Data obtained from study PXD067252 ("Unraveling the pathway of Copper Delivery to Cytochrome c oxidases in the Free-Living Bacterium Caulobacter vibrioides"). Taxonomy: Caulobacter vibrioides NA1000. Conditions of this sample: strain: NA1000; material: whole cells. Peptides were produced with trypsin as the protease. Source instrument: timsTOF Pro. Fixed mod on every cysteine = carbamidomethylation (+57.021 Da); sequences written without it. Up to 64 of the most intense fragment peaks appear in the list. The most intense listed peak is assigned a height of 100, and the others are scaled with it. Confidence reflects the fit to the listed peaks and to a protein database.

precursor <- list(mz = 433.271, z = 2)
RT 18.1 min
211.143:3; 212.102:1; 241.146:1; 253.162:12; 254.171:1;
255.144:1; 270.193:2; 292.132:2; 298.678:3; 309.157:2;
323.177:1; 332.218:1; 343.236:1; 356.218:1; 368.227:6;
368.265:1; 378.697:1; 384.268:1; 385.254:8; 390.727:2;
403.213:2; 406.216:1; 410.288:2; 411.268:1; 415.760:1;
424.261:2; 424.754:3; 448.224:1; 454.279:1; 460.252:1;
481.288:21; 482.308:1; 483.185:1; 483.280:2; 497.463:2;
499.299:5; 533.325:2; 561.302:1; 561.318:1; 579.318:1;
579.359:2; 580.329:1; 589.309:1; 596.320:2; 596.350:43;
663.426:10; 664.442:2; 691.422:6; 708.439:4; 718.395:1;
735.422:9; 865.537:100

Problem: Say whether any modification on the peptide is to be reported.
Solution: Nope.

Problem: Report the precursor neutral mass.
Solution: The m/z less the proton mass (1.00728), all multiplied by 2, is 864.527 Da.

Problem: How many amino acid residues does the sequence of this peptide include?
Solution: Length: 7 residues.

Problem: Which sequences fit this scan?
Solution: LRPNPLR [firm]

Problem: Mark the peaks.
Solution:
211.143: PL internal
212.102: PN internal
241.146: b4^2
253.162: b2-17
270.193: b2
298.678: y5^2
309.157: PNP internal
368.227: y3-17
385.254: y3
424.261: parent-18^2
424.754: parent-17^2
481.288: b4
499.299: y4
561.318: b5-17
579.318: y5-17
596.350: y5
663.426: a6
691.422: b6
735.422: y6-17
865.537: parent